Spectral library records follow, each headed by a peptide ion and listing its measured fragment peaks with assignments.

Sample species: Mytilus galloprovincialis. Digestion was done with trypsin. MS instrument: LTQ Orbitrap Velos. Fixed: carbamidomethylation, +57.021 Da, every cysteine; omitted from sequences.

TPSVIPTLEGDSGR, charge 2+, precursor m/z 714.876
x=129.1030 y=0.02
x=136.0760 y=0.02
x=147.1140 y=0.01
x=153.1030 y=0.02
x=155.0820 y=0.02
x=157.0980 y=0.04 "int(PS-CO)"
x=158.0930 y=0.07 "y1-NH3"
x=159.1130 y=0.04 "int(SV-CO)"
x=167.0820 y=0.12 "int(PS-H2O)"
x=169.1340 y=0.02
x=171.1130 y=0.22 "a2"
x=172.1070 y=0.01
x=173.0560 y=0.01 "int(GD)"
x=173.0940 y=0.01
x=173.1290 y=0.18
x=175.1200 y=0.14 "y1"
x=181.0980 y=0.13 "b2-H2O"
x=183.1500 y=0.02 "int(IP-CO)"
x=185.0930 y=0.15 "int(PS)"
x=185.1650 y=0.02
x=187.1080 y=0.04 "int(SV)"
x=187.1450 y=0.08 "int(TL-CO)"
x=197.1290 y=0.03 "int(TL-H2O)"
x=198.0880 y=0.02
x=199.1090 y=0.45 "b2"
x=201.1240 y=0.05
x=204.1140 y=0.02
x=206.0930 y=0.02
x=211.1460 y=0.02 "int(IP)"
x=212.1040 y=0.03
x=215.1150 y=0.04 "y2-NH3"
x=215.1400 y=0.07 "int(TL)"
x=217.0830 y=0.02
x=222.1240 y=0.03
x=223.1080 y=0.02
x=224.1030 y=0.05
x=226.1200 y=0.02
x=228.1350 y=0.02
x=232.1420 y=0.04 "y2"
x=233.1660 y=0.02
x=238.1560 y=0.02
x=240.1350 y=0.02
x=242.1140 y=0.03
x=243.1340 y=0.02 "int(LE)"
x=244.1290 y=0.01
x=250.1200 y=0.09
x=256.1660 y=0.03
x=258.1460 y=0.03 "a3"
x=266.1510 y=0.16 "int(PSV-H2O)"
x=268.1300 y=0.50 "b3-H2O"
x=284.0880 y=0.01
x=284.1610 y=0.18 "int(PSV)"
x=286.1410 y=0.25 "b3"
x=294.1820 y=0.06 "int(IPT-H2O)"
x=301.1660 y=0.01 "y3-H2O"
x=302.1470 y=0.04 "y3-NH3"
x=312.1920 y=0.03 "int(IPT)"
x=319.1740 y=0.42 "y3"
x=339.2040 y=0.09
x=349.1880 y=0.09
x=357.2150 y=0.14 "a4"
x=367.1990 y=0.30 "b4-H2O"
x=369.2500 y=0.04
x=385.2100 y=0.20 "b4"
x=397.2460 y=0.02 "int(PSVI)"
x=417.1730 y=0.01 "y4-NH3"
x=434.1990 y=0.01 "y4"
x=441.2370 y=0.04 "int(PTLE)"
x=450.2010 y=0.01
x=466.2290 y=0.03 "y9++"
x=470.2990 y=0.07 "a5"
x=474.1970 y=0.02 "y5-NH3"
x=480.2850 y=0.03 "b5-H2O"
x=491.2220 y=0.14 "y5"
x=498.2990 y=0.03 "b5"
x=595.2150 y=0.02
x=603.2460 y=0.01 "y6-NH3"
x=613.2860 y=0.03 "int(PTLEGD)"
x=620.2660 y=0.05 "y6"
x=685.3000 y=0.03
x=733.3490 y=0.05 "y7"
x=774.3650 y=0.01
x=804.6360 y=0.02
x=806.6540 y=0.03
x=822.6520 y=0.01
x=824.6630 y=0.02
x=834.3990 y=0.07 "y8"
x=855.4050 y=0.05
x=871.4220 y=0.02
x=887.4270 y=0.03
x=913.4420 y=0.07 "y9-H2O"
x=914.4280 y=0.07 "y9-NH3"
x=931.4510 y=1.00 "y9"
x=956.4510 y=0.03
x=1044.5360 y=0.17 "y10"
x=1057.5010 y=0.02
x=1143.6000 y=0.04 "y11"
x=1229.5480 y=0.05
x=1230.6420 y=0.07 "y12"
x=1337.3020 y=0.02
Estimated probability: 0.99

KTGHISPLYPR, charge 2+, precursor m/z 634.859
x=110.0710 y=0.05 "Imm-H"
x=129.1020 y=0.08
x=136.0760 y=0.03 "Imm-Y"
x=140.0810 y=0.02
x=150.0660 y=0.02
x=151.0860 y=0.03
x=157.0970 y=0.04 "int(SP-CO)"
x=158.0920 y=0.04 "y1-NH3"
x=167.0920 y=0.13 "int(GH-CO)"
x=168.1120 y=0.01
x=169.1700 y=0.01
x=175.1190 y=0.12 "y1"
x=176.1180 y=0.09
x=177.0760 y=0.01
x=178.0610 y=0.11
x=178.1340 y=0.05
x=183.1490 y=0.10 "int(PL-CO)"
x=185.0920 y=0.07 "int(SP)"
x=195.0870 y=0.48 "int(GH)"
x=195.1130 y=0.02
x=200.1390 y=0.05
x=202.0830 y=0.02
x=211.1440 y=0.10 "int(PL)"
x=212.1130 y=0.01
x=212.1380 y=0.08 "b2-H2O"
x=221.1390 y=0.08
x=223.1550 y=0.15 "int(HI-CO)"
x=226.1180 y=0.01
x=228.1350 y=0.02
x=230.1490 y=0.04 "b2"
x=234.0980 y=0.03
x=251.1500 y=0.12 "int(HI)"
x=255.1450 y=0.34 "y2-NH3"
x=268.1400 y=0.03
x=272.1720 y=0.23 "y2"
x=278.1240 y=0.09 "int(TGH-H2O)"
x=280.1630 y=0.05 "int(ISP-H2O)"
x=287.1700 y=0.02 "b3"
x=288.1060 y=0.02
x=290.1610 y=0.04
x=296.1350 y=0.33 "int(TGH)"
x=298.1760 y=0.12 "int(ISP)"
x=306.1200 y=0.05
x=308.1710 y=0.11 "int(GHI)"
x=320.1690 y=0.02 "int(HIS-H2O)"
x=321.1540 y=0.01
x=324.1300 y=0.02
x=338.1840 y=0.02 "int(HIS)"
x=361.2010 y=0.02 "b7++"
x=374.2080 y=0.04 "int(PLY)"
x=375.2040 y=0.01
x=376.1320 y=0.01
x=379.2060 y=0.04
x=381.2240 y=0.02
x=395.2020 y=0.05 "int(GHIS)"
x=396.2350 y=0.08 "a4"
x=406.2190 y=0.06 "b4-H2O"
x=407.1990 y=0.01 "b4-NH3"
x=409.2180 y=0.05 "int(TGHI)"
x=418.2080 y=0.09 "y3-NH3"
x=424.2300 y=0.18 "b4"
x=433.2460 y=0.02
x=435.2350 y=0.07 "y3"
x=461.2330 y=0.05
x=478.2410 y=0.01
x=491.7750 y=0.11 "y8++"
x=496.2480 y=0.03
x=502.7690 y=0.03
x=509.3190 y=0.11 "a5"
x=519.3060 y=0.02 "b5-H2O"
x=520.2860 y=0.07 "y9++"
x=537.3120 y=0.08 "b5"
x=548.3150 y=0.03 "y4"
x=561.8030 y=0.04 "y10-H2O++"
x=570.8100 y=0.04 "y10++"
x=571.3100 y=0.05 "y10++ isotope"
x=596.3570 y=0.01
x=606.3350 y=0.02 "b6-H2O"
x=624.3460 y=0.03 "b6"
x=625.8530 y=0.04 "parent-H2O++"
x=626.3470 y=0.04 "parent-NH3++"
x=628.3490 y=0.04 "y5-NH3"
x=645.3700 y=0.44 "y5"
x=702.3950 y=0.04
x=714.3890 y=0.04 "y6-H2O"
x=715.3810 y=0.03 "y6-NH3"
x=732.4030 y=1.00 "y6"
x=768.4000 y=0.02
x=815.4770 y=0.01
x=827.4800 y=0.02 "y7-H2O"
x=834.4780 y=0.02 "b8"
x=845.4850 y=0.66 "y7"
x=869.4470 y=0.02
x=969.5650 y=0.01
x=982.5430 y=0.08 "y8"
x=997.5340 y=0.03 "b9"
x=1039.5660 y=0.21 "y9"
x=1041.4750 y=0.02
x=1096.5930 y=0.01
x=1140.6150 y=0.18 "y10"
Estimated probability: 0.99

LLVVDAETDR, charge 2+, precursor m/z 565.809
x=120.0810 y=0.02
x=129.1030 y=0.04
x=130.0860 y=0.01
x=136.0760 y=0.06
x=141.0670 y=0.01
x=147.1130 y=0.04
x=157.1080 y=0.01 "y1-H2O"
x=158.0570 y=0.02
x=158.0930 y=0.07 "y1-NH3"
x=159.0770 y=0.06 "int(DA-CO)"
x=159.0920 y=0.01
x=169.0980 y=0.02
x=171.0770 y=0.03
x=171.1500 y=0.20 "int(VV-CO)"
x=173.0930 y=0.03 "int(AE-CO)"
x=173.1290 y=0.02
x=175.1200 y=0.38 "y1"
x=183.1140 y=0.01
x=185.0930 y=0.02
x=185.1660 y=0.10 "int(LV-CO)"
x=187.0720 y=0.07 "int(DA)"
x=187.1090 y=0.04 "int(VD-CO)"
x=189.0880 y=0.02 "int(TD-CO)"
x=195.0770 y=0.02
x=197.1290 y=0.01
x=199.0740 y=0.02 "int(TD-H2O)"
x=199.1460 y=0.07 "int(VV)"
x=199.1810 y=1.00 "a2"
x=200.1380 y=0.01
x=201.0880 y=0.05 "int(AE)"
x=201.1240 y=0.02
x=207.1130 y=0.02
x=212.1030 y=0.02
x=213.0880 y=0.03 "int(ET-H2O)"
x=213.1600 y=0.06 "int(LV)"
x=215.1030 y=0.09 "int(VD)"
x=215.1400 y=0.02
x=217.0820 y=0.04 "int(TD)"
x=227.1760 y=0.84 "b2"
x=228.1360 y=0.01
x=231.0990 y=0.02 "int(ET)"
x=240.1340 y=0.02
x=249.1600 y=0.01
x=255.1100 y=0.02
x=257.1610 y=0.02
x=258.1450 y=0.03
x=270.1080 y=0.01
x=272.1070 y=0.01
x=273.1200 y=0.07 "y2-NH3"
x=281.2230 y=0.02
x=283.1410 y=0.01
x=286.1410 y=0.04 "int(VDA)"
x=287.1520 y=0.02
x=290.1460 y=0.02 "y2"
x=302.1350 y=0.01 "int(AET)"
x=310.1780 y=0.02
x=314.1720 y=0.05 "int(VVD)"
x=316.1150 y=0.04 "int(DAE)"
x=326.2450 y=0.12 "b3"
x=356.1560 y=0.02
x=373.1830 y=0.01 "y3-H2O"
x=374.1670 y=0.06 "y3-NH3"
x=385.1820 y=0.01
x=391.1950 y=0.10 "y3"
x=399.1540 y=0.01
x=402.1780 y=0.01
x=415.1840 y=0.02 "int(VDAE)"
x=417.1620 y=0.02 "int(DAET)"
x=419.2060 y=0.02
x=441.7730 y=0.01
x=503.2060 y=0.01 "y4-NH3"
x=518.2720 y=0.01
x=520.2380 y=0.06 "y4"
x=547.2480 y=0.01
x=573.2670 y=0.01 "y5-H2O"
x=574.2430 y=0.02 "y5-NH3"
x=575.3520 y=0.01
x=583.7550 y=0.01
x=591.2750 y=0.51 "y5"
x=603.3650 y=0.01
x=631.3610 y=0.03
x=664.2810 y=0.01
x=688.2850 y=0.01
x=689.2740 y=0.03 "y6-NH3"
x=706.3020 y=0.56 "y6"
x=716.4460 y=0.02
x=744.4420 y=0.06
x=763.3460 y=0.01
x=787.3590 y=0.02 "y7-H2O"
x=805.3720 y=0.64 "y7"
x=829.5310 y=0.02
x=857.5280 y=0.03
x=862.4040 y=0.01
x=886.4150 y=0.01
x=887.4060 y=0.01 "y8-NH3"
x=889.4730 y=0.01
x=904.4390 y=0.69 "y8"
x=1017.5260 y=0.07 "y9"
Estimated probability: 0.99

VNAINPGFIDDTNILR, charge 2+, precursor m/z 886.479
x=104.4680 y=0.02
x=120.0820 y=0.02 "Imm-F"
x=136.4570 y=0.03
x=141.2270 y=0.02
x=142.6310 y=0.03
x=155.0820 y=0.10 "int(PG)"
x=157.1340 y=0.04 "int(AI-CO)"
x=158.0940 y=0.09 "y1-NH3"
x=169.0980 y=0.13
x=174.5490 y=0.02
x=175.1200 y=0.20 "y1"
x=177.1020 y=0.03
x=183.6690 y=0.03
x=185.1290 y=0.06 "int(AI)"
x=186.0880 y=0.13 "int(NA)"
x=186.1250 y=0.08 "a2"
x=192.7240 y=0.02
x=195.0770 y=0.05
x=197.0930 y=0.15 "b2-NH3"
x=199.1830 y=0.03
x=212.1050 y=0.06 "int(NP)"
x=214.1200 y=1.00 "b2"
x=216.0980 y=0.08 "int(TN)"
x=228.1350 y=0.04 "int(IN)"
x=233.1660 y=0.04
x=240.1350 y=0.06
x=248.1610 y=0.04
x=252.1000 y=0.03
x=254.1510 y=0.04
x=256.9310 y=0.03
x=266.1150 y=0.05
x=271.1790 y=0.09 "y2-NH3"
x=273.7300 y=0.03
x=285.1570 y=0.63 "b3"
x=288.2050 y=0.07 "y2"
x=295.0990 y=0.02
x=299.1730 y=0.06 "int(NAI)"
x=302.1510 y=0.12 "int(PGF)"
x=303.0430 y=0.03
x=312.1340 y=0.03
x=353.2190 y=0.06
x=387.2350 y=0.03
x=403.9140 y=0.03
x=415.2400 y=0.03
x=446.1610 y=0.03
x=454.1490 y=0.04
x=455.1490 y=0.08
x=530.2680 y=0.04
x=559.2320 y=0.04
x=616.3810 y=0.34 "y5"
x=627.2970 y=0.03
x=724.4280 y=0.03
x=731.4070 y=0.20 "y6"
x=746.3280 y=0.03
x=819.6870 y=0.03
x=827.9230 y=0.03
x=846.4350 y=0.12 "y7"
x=847.4490 y=0.04
x=941.5580 y=0.04
x=959.5250 y=0.11 "y8"
x=960.5400 y=0.03
x=974.4550 y=0.02
x=1106.5880 y=0.06 "y9"
x=1116.3979 y=0.03
x=1163.6080 y=0.08 "y10"
x=1241.5940 y=0.04
x=1242.0660 y=0.07
x=1260.6639 y=0.38 "y11"
x=1261.6510 y=0.17
x=1284.3760 y=0.03
x=1297.4709 y=0.03
x=1297.7490 y=0.03
x=1320.8770 y=0.03
x=1321.4080 y=0.03
x=1323.6210 y=0.04
x=1335.9301 y=0.06
x=1336.2820 y=0.02
x=1336.5480 y=0.02
x=1336.8800 y=0.06
x=1337.1290 y=0.07
x=1337.5890 y=0.03
x=1338.1960 y=0.03
x=1363.6810 y=0.03
x=1364.2340 y=0.03
x=1365.1190 y=0.03
x=1374.7100 y=0.13 "y12"
x=1375.6940 y=0.04
x=1382.7960 y=0.03
x=1393.2581 y=0.03
x=1411.5861 y=0.03
x=1411.8040 y=0.03
x=1421.6920 y=0.04
x=1487.8870 y=0.03
x=1488.7150 y=0.03
x=1586.1219 y=0.03
x=1663.8459 y=0.02
x=1667.0470 y=0.03
x=1670.4919 y=0.04
x=1670.8820 y=0.02
x=1671.6250 y=0.06
Estimated probability: 0.99